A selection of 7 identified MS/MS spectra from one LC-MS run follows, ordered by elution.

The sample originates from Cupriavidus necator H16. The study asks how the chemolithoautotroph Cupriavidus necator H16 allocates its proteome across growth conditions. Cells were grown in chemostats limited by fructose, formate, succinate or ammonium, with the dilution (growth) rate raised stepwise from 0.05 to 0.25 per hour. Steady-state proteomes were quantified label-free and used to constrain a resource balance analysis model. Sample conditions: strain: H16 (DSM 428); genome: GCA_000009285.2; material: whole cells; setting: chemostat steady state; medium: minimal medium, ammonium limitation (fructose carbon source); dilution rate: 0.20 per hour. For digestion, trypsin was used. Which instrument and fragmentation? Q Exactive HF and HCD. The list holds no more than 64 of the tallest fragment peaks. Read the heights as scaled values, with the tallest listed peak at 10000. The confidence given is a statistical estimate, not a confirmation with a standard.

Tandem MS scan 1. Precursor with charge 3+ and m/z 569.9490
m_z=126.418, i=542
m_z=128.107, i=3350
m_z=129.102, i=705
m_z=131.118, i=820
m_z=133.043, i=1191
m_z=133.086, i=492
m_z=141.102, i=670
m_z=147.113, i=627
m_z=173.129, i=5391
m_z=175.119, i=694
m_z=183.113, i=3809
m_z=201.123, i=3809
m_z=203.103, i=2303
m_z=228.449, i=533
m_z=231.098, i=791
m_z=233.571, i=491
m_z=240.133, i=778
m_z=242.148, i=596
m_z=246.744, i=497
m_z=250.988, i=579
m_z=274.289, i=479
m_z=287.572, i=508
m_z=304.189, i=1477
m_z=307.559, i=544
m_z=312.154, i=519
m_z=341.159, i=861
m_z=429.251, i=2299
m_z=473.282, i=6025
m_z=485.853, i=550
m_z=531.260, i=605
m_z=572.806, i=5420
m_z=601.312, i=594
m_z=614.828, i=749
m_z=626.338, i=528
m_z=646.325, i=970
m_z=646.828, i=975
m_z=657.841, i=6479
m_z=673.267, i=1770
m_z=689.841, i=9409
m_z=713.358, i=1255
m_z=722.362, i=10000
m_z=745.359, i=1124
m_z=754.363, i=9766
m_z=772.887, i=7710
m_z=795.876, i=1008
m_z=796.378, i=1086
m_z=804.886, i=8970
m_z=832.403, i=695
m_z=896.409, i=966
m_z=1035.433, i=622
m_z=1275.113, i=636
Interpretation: VTESM(+15.99)SAELRDQGIR (prob. 99%)
Matched peaks: a(2) at 173.129, y(1) at 175.119, b(2)-H2O at 183.113, b(2) at 201.123, internal TE-CO at 203.103, internal TE at 231.098, b(3)-H2O at 312.154, y(7)++ at 429.251, y(4) at 473.282, y(10)++ at 572.806, y(11)++ at 646.325, y(11)++ iso1 at 646.828, y(12)-CH4SO++ at 657.841, y(12)++ at 689.841, y(13)-CH4SO++ at 722.362, y(13)-H2O++ at 745.359, y(13)++ at 754.363, y(14)-CH4SO++ at 772.887, y(14)-H2O++ at 795.876, y(14)-NH3++ at 796.378, y(14)++ at 804.886

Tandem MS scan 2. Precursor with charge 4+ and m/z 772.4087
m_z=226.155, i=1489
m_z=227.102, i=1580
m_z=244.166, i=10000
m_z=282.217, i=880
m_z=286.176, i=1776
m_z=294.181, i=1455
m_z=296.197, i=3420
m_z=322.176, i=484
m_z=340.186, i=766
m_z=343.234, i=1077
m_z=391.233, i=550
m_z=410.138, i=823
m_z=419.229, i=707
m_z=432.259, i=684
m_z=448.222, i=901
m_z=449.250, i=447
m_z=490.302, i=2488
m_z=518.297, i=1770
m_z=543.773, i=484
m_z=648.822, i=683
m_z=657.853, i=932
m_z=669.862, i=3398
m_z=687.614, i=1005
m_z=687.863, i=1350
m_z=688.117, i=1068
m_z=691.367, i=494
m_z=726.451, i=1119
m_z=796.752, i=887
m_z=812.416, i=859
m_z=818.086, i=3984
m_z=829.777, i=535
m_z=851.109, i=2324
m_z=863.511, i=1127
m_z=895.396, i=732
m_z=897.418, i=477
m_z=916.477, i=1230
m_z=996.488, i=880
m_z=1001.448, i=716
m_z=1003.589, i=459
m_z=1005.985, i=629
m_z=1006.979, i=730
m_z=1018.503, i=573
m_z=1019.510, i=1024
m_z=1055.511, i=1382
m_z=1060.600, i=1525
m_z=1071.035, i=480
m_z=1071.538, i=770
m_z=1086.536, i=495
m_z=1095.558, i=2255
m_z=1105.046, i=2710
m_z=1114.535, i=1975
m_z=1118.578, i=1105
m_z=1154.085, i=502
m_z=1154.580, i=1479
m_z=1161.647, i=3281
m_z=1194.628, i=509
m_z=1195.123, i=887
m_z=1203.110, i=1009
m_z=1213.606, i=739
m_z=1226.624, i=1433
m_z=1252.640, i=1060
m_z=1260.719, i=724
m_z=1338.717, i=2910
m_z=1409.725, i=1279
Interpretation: EPIPVVPTIHYQM(+15.99)GGIPTNYHGQVVVPK (prob. 90%)
Matched peaks: y(2)-H2O at 226.155, b(2) at 227.102, y(2) at 244.166, internal PVV at 296.197, b(3)-H2O at 322.176, b(3) at 340.186, y(3) at 343.234, b(4)-H2O at 419.229, y(8)++ at 432.259, internal PTIH at 449.250, b(5)-H2O at 518.297, y(12)++ at 669.862, y(25)++++ at 687.614, y(25)++++ iso1 at 687.863, y(25)++++ iso2 at 688.117, y(7) at 726.451, y(22)+++ at 818.086, y(23)+++ at 851.109, y(8) at 863.511, y(25)+++ at 916.477, y(19)++ at 1071.035, y(19)++ iso1 at 1071.538, y(20)-H2O++ at 1118.578, y(22)-CH4SO++ at 1194.628, y(22)-CH4SO++ iso1 at 1195.123, y(22)++ at 1226.624, y(12) at 1338.717

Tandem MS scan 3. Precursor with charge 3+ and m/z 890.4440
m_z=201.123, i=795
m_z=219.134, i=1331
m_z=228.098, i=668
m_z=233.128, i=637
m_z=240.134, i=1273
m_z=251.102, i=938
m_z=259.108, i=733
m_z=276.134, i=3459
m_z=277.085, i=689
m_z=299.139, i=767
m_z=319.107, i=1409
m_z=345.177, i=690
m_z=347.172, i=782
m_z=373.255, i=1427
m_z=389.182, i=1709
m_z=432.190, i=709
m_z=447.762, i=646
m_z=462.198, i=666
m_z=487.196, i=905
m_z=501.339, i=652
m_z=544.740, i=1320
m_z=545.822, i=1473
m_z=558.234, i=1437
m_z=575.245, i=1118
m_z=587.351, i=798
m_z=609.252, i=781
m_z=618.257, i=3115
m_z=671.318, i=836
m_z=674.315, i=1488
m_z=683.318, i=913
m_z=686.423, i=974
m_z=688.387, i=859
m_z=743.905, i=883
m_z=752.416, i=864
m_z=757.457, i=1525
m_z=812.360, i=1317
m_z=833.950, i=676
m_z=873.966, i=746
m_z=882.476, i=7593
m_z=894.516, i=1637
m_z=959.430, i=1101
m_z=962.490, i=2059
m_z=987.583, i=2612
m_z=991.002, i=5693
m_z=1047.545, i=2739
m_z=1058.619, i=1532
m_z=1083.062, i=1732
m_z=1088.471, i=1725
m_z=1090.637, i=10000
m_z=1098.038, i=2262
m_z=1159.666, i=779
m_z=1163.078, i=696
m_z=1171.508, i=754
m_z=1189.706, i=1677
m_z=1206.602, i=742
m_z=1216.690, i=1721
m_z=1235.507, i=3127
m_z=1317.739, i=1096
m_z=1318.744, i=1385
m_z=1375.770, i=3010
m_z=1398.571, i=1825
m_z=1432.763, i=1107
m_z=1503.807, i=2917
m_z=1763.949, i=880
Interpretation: GSISC(+57.02)ALGC(+57.02)PYQGEVPVHAVVDVVR (prob. 99%)
Matched peaks: internal SI at 201.123, b(3)-H2O at 240.134, internal SC(+57.02)A at 319.107, b(4) at 345.177, y(3) at 373.255, internal PYQ at 389.182, internal ISC(+57.02)A at 432.190, y(8)++ at 447.762, b(5)-H2O at 487.196, y(10)++ at 545.822, b(6)-H2O at 558.234, internal PYQGE at 575.245, y(5) at 587.351, b(7)-H2O at 671.318, internal PYQGEV at 674.315, y(6) at 686.423, y(13)++ at 688.387, y(14)-NH3++ at 743.905, y(14)++ at 752.416, y(7) at 757.457, y(15)++ at 833.950, y(16)-NH3++ at 873.966, y(16)++ at 882.476, y(8) at 894.516, y(17)++ at 962.490, y(18)++ at 991.002, y(19)++ at 1047.545, y(20)++ at 1083.062, y(10) at 1090.637, y(21)++ at 1163.078, y(11) at 1189.706, y(22)++ at 1206.602, y(12) at 1318.744, y(13) at 1375.770, y(16) at 1763.949
Likely also present: FQADTGTAGTTNLGALLK (2+), giving b(2) at 276.134, b(3) at 347.172, b(4) at 462.198, y(5) at 501.339, y(10) at 987.583, y(11) at 1058.619, y(12) at 1159.666, y(13) at 1216.690, y(14) at 1317.739, y(15) at 1432.763, y(16) at 1503.807

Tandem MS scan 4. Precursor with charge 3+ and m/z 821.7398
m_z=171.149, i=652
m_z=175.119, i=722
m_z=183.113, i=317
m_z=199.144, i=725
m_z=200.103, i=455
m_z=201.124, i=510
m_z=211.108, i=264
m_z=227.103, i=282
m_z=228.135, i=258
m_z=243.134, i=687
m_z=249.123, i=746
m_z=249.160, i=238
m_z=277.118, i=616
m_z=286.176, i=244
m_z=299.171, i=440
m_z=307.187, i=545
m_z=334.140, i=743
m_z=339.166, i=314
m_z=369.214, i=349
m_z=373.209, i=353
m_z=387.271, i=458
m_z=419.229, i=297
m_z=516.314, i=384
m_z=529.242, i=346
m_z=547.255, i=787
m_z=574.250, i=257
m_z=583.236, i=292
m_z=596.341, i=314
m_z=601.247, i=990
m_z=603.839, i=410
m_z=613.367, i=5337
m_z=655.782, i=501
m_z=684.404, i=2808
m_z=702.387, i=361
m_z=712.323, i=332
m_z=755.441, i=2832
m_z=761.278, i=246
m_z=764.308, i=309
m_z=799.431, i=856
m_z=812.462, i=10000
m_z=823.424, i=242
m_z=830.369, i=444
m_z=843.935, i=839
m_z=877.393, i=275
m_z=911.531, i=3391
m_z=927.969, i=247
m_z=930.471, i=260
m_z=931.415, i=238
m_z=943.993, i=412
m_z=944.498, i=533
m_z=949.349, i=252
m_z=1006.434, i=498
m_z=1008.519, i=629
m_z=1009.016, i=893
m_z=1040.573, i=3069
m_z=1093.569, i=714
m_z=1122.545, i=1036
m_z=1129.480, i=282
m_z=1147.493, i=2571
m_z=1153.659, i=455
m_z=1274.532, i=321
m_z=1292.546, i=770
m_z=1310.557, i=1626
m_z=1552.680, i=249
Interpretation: VVSTC(+57.02)PDATTDYIEVGAAPEVLR (prob. 99%)
Matched peaks: a(2) at 171.149, y(1) at 175.119, b(2) at 199.144, internal GAA at 200.103, internal PE at 227.103, internal VGA at 228.135, internal IE at 243.134, b(3) at 286.176, internal VGAA at 299.171, y(5)++ at 307.187, b(4)-H2O at 369.214, y(3) at 387.271, y(4) at 516.314, b(5)-H2O at 529.242, b(5) at 547.255, y(5)-NH3 at 596.341, internal PDATTD at 601.247, y(5) at 613.367, y(6) at 684.404, y(7) at 755.441, y(8) at 812.462, b(8) at 830.369, y(16)-H2O++ at 843.935, y(9) at 911.531, b(9) at 931.415, y(10) at 1040.573, b(11)-H2O at 1129.480, b(11) at 1147.493, y(11) at 1153.659, b(12)-H2O at 1292.546, b(12) at 1310.557, b(14) at 1552.680

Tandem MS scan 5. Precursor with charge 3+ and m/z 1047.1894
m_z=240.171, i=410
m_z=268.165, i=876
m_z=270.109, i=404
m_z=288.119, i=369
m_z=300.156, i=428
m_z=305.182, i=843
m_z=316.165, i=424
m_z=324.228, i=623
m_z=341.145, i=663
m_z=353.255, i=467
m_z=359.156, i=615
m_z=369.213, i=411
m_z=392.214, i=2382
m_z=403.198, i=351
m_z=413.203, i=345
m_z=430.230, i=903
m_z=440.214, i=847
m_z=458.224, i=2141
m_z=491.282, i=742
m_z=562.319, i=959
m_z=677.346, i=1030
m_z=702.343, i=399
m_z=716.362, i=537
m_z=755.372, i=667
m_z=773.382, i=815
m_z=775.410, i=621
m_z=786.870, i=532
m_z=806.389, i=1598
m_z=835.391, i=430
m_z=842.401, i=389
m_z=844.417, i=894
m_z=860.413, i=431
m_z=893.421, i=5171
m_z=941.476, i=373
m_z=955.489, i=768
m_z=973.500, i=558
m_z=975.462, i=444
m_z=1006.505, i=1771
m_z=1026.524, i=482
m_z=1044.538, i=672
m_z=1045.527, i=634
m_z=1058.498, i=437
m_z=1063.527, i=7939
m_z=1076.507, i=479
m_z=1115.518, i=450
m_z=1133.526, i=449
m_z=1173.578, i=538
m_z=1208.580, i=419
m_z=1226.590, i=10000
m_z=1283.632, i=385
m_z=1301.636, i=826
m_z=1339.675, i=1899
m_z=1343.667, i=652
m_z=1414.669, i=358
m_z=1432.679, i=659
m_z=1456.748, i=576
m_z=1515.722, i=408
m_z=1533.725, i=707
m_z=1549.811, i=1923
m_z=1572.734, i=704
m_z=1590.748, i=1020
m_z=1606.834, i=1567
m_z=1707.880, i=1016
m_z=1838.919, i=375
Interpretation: AVEGTPFASLAEQMTGPLIYGISEDAVSSAK (prob. 99%)
Matched peaks: internal GPL at 268.165, internal EGT-H2O at 270.109, internal EGT at 288.119, b(3) at 300.156, y(3) at 305.182, internal PFA at 316.165, internal PLI at 324.228, internal TGPL at 369.213, y(4) at 392.214, internal GTPF at 403.198, a(5) at 430.230, b(5)-H2O at 440.214, b(5) at 458.224, y(5) at 491.282, y(6) at 562.319, y(7) at 677.346, b(7) at 702.343, b(8)-H2O at 755.372, b(8) at 773.382, y(15)++ at 775.410, y(8) at 806.389, b(9)-H2O at 842.401, b(9) at 860.413, y(9) at 893.421, b(10)-H2O at 955.489, b(10) at 973.500, y(10) at 1006.505, b(11)-H2O at 1026.524, b(11) at 1044.538, y(11) at 1063.527, b(12) at 1173.578, y(12)-H2O at 1208.580, y(12) at 1226.590, b(13)-H2O at 1283.632, b(13) at 1301.636, y(13) at 1339.675, b(14)-H2O at 1414.669, b(14) at 1432.679, b(15)-H2O at 1515.722, b(15) at 1533.725, y(15) at 1549.811, b(16)-H2O at 1572.734, b(16) at 1590.748, y(16) at 1606.834, y(17) at 1707.880, y(18) at 1838.919

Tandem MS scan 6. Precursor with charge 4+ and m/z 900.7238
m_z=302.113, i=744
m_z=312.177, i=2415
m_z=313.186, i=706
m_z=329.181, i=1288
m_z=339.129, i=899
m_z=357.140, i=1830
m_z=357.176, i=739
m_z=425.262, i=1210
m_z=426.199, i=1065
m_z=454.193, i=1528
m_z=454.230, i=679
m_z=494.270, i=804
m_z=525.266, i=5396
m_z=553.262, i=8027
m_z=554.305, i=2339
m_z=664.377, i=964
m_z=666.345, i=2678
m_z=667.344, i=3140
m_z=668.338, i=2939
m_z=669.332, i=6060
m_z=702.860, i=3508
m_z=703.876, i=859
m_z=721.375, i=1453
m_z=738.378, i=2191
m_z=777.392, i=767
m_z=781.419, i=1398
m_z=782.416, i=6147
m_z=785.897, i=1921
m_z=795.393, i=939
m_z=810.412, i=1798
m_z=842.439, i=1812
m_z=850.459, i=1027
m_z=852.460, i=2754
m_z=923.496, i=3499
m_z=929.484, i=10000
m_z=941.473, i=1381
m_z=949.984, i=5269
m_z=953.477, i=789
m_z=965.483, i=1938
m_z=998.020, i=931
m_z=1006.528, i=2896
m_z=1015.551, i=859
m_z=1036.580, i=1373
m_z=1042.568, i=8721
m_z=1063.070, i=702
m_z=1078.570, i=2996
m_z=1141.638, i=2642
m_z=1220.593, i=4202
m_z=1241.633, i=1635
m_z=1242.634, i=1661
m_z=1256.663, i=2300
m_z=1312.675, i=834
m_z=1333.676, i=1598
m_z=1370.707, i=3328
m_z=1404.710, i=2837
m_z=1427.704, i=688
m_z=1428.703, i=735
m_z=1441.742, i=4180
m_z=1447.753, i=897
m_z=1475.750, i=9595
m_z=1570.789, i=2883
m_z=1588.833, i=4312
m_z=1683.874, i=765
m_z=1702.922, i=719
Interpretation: (-17.03)-QTSGPVLERPGDLAALLTNLEANDVLFIDEIHR (prob. 99%)
Matched peaks: y(2) at 312.177, internal LTN at 329.181, b(4)-H2O at 339.129, b(4) at 357.140, internal NLE at 357.176, y(3) at 425.262, a(5) at 426.199, b(5) at 454.193, internal PGDLA at 454.230, a(6) at 525.266, b(6) at 553.262, y(4) at 554.305, b(7) at 666.345, b(13)++ at 667.344, y(5) at 669.332, b(14)++ at 702.860, y(12)++ at 721.375, b(15)++ at 738.378, y(6) at 782.416, y(13)++ at 785.897, b(8) at 795.393, y(14)++ at 842.439, y(7) at 929.484, y(16)-NH3++ at 941.473, y(16)++ at 949.984, y(17)-NH3++ at 998.020, y(17)++ at 1006.528, b(20)++ at 1015.551, y(8) at 1042.568, y(18)++ at 1063.070, y(9) at 1141.638, b(12) at 1220.593, y(10) at 1256.663, b(13) at 1333.676, y(11) at 1370.707, b(14) at 1404.710, y(12) at 1441.742, a(15) at 1447.753, b(15) at 1475.750, y(13) at 1570.789, b(16) at 1588.833, y(14) at 1683.874

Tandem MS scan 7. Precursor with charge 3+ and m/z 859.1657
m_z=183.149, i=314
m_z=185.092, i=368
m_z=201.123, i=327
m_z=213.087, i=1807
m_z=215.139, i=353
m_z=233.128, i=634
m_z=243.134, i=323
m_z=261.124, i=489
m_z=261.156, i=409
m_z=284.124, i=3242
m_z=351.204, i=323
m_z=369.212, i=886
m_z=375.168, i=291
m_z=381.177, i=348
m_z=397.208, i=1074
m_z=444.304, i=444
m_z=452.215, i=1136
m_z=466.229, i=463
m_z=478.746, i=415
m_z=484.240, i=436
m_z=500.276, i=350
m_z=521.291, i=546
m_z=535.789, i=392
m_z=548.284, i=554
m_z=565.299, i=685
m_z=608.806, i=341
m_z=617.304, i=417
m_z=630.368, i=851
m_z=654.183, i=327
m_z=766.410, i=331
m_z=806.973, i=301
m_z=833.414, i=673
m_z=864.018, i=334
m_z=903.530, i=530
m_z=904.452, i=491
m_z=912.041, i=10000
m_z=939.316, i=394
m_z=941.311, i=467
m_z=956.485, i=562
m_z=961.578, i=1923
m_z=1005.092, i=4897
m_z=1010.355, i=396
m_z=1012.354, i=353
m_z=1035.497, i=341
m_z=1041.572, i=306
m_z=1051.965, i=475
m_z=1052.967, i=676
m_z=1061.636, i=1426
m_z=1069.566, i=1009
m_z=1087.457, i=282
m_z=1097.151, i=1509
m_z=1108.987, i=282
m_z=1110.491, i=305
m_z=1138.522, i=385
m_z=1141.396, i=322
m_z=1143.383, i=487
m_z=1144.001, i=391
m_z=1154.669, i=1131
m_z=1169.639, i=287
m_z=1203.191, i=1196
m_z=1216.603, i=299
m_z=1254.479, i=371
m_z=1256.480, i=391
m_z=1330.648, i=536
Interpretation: AVPDALSVPLLVQTLSIIDADLRR (prob. 90%)
Matched peaks: internal PD-CO at 185.092, internal LS at 201.123, internal PD at 213.087, internal TL at 215.139, internal PDA at 284.124, internal PDAL at 397.208, y(3) at 444.304, internal PDALS at 484.240, y(9)-NH3++ at 521.291, y(5) at 630.368, y(14)++ at 806.973, y(16)-NH3++ at 903.530, y(16)++ at 912.041, y(17)++ at 961.578, y(18)++ at 1005.092, y(9)-NH3 at 1041.572, y(19)++ at 1061.636, y(20)++ at 1097.151, y(21)++ at 1154.669, y(22)++ at 1203.191